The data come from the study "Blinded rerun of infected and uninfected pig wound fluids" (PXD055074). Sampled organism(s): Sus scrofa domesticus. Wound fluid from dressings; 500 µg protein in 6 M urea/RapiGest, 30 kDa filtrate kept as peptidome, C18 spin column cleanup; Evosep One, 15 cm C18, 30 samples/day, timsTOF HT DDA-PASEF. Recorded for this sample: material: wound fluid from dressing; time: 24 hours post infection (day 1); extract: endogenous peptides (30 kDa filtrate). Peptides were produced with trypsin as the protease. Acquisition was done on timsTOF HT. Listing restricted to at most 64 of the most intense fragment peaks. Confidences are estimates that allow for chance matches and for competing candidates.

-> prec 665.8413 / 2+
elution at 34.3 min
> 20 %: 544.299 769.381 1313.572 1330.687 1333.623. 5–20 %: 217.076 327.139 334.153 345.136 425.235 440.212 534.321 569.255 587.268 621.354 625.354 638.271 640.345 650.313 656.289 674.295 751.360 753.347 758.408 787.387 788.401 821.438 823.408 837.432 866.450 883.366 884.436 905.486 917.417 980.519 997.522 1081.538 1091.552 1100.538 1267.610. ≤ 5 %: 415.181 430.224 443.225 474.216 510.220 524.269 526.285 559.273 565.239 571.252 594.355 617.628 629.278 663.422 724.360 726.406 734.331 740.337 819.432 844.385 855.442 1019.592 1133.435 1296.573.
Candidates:
1) ETNLESLPLVDT [99%]
Share of listed intensity explained: 26%; Bonds covered: 5 of 11; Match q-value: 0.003; Precursor neutral mass: 1329.668 Da; Peptide ends: one end was not made by the enzyme; Residues the ladder does not order: E1-E5, V10-T12
Interpreted peaks: 769.38 is b7-H2O | 544.30 is y5 | 787.39 is b7 | 884.44 is b8 | 656.29 is b6-H2O | 587.27 is b5 | 569.26 is b5-H2O | 440.21 is b4-H2O | 997.52 is b9 | 674.30 is b6 | 559.27 is a5 | 855.44 is y8-H2O | 726.41 is y7-H2O | 526.29 is y5-H2O